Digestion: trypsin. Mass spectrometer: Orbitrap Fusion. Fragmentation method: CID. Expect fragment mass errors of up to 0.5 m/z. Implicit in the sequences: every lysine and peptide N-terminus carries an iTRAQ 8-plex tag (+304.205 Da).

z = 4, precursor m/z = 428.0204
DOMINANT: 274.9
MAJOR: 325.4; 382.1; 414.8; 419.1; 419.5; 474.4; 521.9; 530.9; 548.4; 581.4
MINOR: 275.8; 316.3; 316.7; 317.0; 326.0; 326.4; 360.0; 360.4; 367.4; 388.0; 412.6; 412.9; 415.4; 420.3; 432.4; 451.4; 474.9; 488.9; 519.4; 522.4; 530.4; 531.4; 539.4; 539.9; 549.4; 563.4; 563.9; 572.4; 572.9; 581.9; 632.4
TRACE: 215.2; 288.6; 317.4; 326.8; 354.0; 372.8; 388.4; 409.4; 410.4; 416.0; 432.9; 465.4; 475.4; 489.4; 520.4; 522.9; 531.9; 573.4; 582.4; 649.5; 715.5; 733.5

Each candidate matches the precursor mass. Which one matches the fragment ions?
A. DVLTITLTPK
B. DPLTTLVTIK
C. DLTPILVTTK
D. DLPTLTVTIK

A, namely DVLTITLTPK. Matched b and y fragment ions: 13 for A, 4 for B, 5 for C and 5 for D.

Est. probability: 0.99
Annotated peaks:
451.4  y1
548.4  y2
274.9  y2++
649.5  y3
325.4  y3++
432.4  y5++
488.9  y6++
539.4  y7++
519.4  b2
733.5  b4
474.4  b6++
581.4  b8++
715.5  b4-H2O
414.8  b5-H2O++
521.9  b7-H2O++
572.4  b8-H2O++
530.4  y2-H2O or y7-H2O++
520.4  b2 isotope
549.4  y2 isotope